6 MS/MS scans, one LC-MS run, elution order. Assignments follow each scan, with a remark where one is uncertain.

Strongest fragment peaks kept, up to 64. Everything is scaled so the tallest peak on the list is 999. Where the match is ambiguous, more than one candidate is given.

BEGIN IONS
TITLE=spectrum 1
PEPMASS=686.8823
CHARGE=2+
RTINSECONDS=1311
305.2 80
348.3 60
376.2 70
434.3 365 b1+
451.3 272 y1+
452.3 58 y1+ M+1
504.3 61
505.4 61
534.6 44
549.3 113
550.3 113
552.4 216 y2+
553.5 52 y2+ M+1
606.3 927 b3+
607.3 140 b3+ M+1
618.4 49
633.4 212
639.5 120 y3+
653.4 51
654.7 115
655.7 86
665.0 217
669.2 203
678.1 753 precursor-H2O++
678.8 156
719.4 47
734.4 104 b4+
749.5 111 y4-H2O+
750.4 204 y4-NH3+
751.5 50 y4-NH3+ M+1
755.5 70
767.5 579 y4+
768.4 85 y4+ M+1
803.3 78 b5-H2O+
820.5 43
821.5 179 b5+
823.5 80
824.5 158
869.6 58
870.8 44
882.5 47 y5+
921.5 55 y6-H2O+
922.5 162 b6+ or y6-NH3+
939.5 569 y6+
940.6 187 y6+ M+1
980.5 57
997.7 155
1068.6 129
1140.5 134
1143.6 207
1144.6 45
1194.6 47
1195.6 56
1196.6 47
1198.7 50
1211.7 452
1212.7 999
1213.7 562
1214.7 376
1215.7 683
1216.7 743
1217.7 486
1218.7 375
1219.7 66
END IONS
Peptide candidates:
* [+304.2071]-EGDQSTK[+304.2071]: 99%
Mods: a TMTpro tag on the N-terminus and a TMTpro tag on K7
Source protein: Acyl-coenzyme A thioesterase 11 (Acot11, F1LX28)
Order not fixed by the main ion series: none

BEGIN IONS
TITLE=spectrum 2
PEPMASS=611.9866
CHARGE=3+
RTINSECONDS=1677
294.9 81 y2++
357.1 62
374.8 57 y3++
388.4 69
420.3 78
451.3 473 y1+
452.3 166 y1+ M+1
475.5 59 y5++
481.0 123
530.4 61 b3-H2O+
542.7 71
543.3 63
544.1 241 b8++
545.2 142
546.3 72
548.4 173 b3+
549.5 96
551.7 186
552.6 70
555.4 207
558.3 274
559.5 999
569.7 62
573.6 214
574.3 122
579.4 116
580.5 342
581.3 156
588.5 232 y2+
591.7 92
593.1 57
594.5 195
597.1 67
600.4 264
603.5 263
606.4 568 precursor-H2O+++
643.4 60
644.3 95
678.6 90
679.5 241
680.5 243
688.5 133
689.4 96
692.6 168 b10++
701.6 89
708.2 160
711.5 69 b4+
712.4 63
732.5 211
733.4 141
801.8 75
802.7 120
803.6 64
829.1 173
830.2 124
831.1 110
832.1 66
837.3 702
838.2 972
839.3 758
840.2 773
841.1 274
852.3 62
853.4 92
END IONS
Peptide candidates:
* [+304.2071]-SGVYSSNSC[+57.0215]HK[+304.2071]: 70%
* something else: 30%

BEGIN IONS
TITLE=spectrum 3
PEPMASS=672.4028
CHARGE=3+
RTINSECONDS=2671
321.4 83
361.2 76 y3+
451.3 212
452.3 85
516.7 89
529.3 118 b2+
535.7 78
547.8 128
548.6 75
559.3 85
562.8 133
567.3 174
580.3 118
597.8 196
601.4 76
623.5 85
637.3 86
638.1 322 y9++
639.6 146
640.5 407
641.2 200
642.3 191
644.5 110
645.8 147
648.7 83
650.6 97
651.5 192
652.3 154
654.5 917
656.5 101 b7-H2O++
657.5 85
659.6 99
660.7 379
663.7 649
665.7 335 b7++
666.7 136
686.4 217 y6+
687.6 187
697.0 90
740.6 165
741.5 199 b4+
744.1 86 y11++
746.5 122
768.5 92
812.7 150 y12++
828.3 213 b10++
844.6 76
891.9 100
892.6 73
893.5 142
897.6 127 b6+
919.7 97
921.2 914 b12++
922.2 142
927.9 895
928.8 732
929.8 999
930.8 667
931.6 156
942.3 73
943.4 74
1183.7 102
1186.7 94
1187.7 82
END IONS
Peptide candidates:
* [+304.2071]-SHLVGVK[+304.2071]PVEADR: 99%
Mods: a TMTpro tag on the N-terminus and a TMTpro tag on K7
Source protein: Protein transport protein sec16 (Sec16a, A0A8I5ZTA3)
Order not fixed by the main ion series: L3-V4, G5-V6, P8-E10, A11-D12

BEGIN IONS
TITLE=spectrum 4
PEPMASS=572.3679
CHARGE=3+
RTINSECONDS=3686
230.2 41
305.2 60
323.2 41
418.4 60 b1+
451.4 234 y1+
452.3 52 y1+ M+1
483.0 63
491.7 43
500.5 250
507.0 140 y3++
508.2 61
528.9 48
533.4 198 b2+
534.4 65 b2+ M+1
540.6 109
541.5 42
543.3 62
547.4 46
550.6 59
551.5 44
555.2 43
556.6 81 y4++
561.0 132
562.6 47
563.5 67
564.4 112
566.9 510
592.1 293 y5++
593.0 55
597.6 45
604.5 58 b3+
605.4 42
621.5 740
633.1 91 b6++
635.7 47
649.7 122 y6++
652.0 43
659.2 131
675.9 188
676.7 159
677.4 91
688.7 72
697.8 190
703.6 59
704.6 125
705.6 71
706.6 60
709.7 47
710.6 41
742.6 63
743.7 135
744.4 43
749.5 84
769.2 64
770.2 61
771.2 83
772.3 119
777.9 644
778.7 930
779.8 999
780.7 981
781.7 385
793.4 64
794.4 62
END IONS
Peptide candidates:
* [+304.2071]-LDAVK[+304.2071]EK[+304.2071]: 90%
Mods: a TMTpro tag on the N-terminus, a TMTpro tag on K5 and a TMTpro tag on K7
Source protein: Albumin (Alb, P02770)
Order not fixed by the main ion series: K5-E6

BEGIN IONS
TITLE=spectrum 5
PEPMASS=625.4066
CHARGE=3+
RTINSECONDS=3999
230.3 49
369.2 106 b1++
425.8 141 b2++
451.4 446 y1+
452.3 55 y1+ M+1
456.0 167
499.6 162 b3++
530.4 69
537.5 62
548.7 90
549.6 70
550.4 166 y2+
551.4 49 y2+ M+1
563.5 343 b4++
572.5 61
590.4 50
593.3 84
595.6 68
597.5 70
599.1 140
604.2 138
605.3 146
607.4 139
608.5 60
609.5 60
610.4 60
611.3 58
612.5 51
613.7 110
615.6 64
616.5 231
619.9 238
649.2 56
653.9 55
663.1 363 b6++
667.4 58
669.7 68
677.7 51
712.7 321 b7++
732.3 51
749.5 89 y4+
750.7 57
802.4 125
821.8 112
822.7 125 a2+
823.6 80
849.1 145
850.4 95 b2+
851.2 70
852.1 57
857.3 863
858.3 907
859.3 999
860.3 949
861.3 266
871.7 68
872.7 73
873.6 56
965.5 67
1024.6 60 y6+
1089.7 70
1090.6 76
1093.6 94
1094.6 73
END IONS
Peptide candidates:
* [+304.2071]-K[+304.2071]IFQQAVK[+304.2071]: 98%
Mods: a TMTpro tag on the N-terminus, a TMTpro tag on K1 and a TMTpro tag on K8
Source protein: Alpha-1-acid glycoprotein (Orm1, P02764)
Order not fixed by the main ion series: Q5-A6

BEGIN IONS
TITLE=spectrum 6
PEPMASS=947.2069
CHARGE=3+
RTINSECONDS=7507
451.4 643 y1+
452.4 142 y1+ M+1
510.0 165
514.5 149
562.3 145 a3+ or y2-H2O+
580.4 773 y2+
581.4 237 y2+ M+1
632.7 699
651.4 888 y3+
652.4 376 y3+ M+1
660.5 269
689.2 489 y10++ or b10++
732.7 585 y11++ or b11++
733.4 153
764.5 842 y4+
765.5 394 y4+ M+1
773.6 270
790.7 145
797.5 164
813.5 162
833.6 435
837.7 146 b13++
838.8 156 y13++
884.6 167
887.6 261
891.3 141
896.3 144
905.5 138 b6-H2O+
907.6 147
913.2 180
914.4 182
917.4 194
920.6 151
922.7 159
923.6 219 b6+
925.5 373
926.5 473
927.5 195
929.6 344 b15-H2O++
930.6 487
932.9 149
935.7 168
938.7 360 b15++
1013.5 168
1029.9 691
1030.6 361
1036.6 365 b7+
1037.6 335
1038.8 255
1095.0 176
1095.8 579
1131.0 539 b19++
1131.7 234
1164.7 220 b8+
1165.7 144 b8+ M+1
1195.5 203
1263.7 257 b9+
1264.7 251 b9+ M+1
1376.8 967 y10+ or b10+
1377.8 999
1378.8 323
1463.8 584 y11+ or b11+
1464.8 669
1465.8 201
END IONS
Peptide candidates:
* [+304.2071]-EVGMTTIQVLSPLSDSILAEK[+304.2071]: 99%
Mods: a TMTpro tag on the N-terminus and a TMTpro tag on K21
Source protein: Transmembrane protein 132C (Tmem132c, F1LYB3)
Order not fixed by the main ion series: E1-T6, L10-L13, S14-D15, S16-I17

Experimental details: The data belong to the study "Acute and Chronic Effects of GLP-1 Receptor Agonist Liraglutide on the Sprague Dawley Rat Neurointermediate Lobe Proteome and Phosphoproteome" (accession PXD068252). Biological source: Rattus norvegicus. The proteins underwent trypsin digestion. Mass spectrometer Orbitrap Fusion Lumos, fragmentation CID. Low-resolution MS/MS; allow 0.5 m/z on fragment masses.